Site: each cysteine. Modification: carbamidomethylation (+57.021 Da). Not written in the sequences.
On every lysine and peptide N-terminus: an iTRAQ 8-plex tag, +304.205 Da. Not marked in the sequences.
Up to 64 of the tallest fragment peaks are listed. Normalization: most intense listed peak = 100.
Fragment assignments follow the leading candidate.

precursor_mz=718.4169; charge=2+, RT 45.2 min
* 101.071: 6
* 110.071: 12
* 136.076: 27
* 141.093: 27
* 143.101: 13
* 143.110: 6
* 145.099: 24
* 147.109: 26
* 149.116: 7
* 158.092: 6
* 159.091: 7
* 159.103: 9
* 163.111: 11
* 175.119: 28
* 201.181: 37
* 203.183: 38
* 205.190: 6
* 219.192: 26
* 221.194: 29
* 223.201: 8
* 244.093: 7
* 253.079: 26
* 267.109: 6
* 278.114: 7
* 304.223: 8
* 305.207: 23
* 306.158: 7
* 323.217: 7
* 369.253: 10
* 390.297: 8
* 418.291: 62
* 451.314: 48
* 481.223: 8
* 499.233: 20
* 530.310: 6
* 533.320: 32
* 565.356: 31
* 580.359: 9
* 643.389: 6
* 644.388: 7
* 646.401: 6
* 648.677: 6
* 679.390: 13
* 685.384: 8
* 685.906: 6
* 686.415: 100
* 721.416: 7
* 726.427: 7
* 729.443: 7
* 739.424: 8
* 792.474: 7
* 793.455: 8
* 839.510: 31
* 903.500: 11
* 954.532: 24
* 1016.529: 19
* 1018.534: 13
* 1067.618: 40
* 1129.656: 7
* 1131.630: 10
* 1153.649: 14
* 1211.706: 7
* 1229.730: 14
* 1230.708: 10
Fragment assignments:
m/z 175.119: y1 +R
m/z 530.310: y4 +QNL
m/z 643.389: y5 +I
m/z 903.500: y7 +LM[+15.9949]
m/z 1018.534: y8 +D
m/z 418.291: b1 +L
m/z 533.320: b2 +D
m/z 646.401: b3 +L
m/z 793.455: b4 +M[+15.9949]
m/z 158.092: y1-NH3
m/z 726.427: y6-CH4SO
m/z 839.510: y7-CH4SO
m/z 954.532: y8-CH4SO
m/z 729.443: b4-CH4SO
m/z 390.297: a1
m/z 686.415: p-CH4SO^2
m/z 101.071: imm Q
Possible peptides:
1. LDLM[+15.9949]IQNLR | 0.99
Mods: oxidation on M4
Mass error: +1.5 ppm
Explained intensity: 34%
Taxon: Penaeus vannamei
Neutral mass: 1434.819 Da

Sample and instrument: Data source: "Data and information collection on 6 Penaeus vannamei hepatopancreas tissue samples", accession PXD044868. Taxon: Penaeus vannamei. Conditions of this sample: material: hepatopancreas; treatment: white spot syndrome virus infection; time: 12 h post infection. Proteolysis: trypsin. The instrument was Q Exactive HF.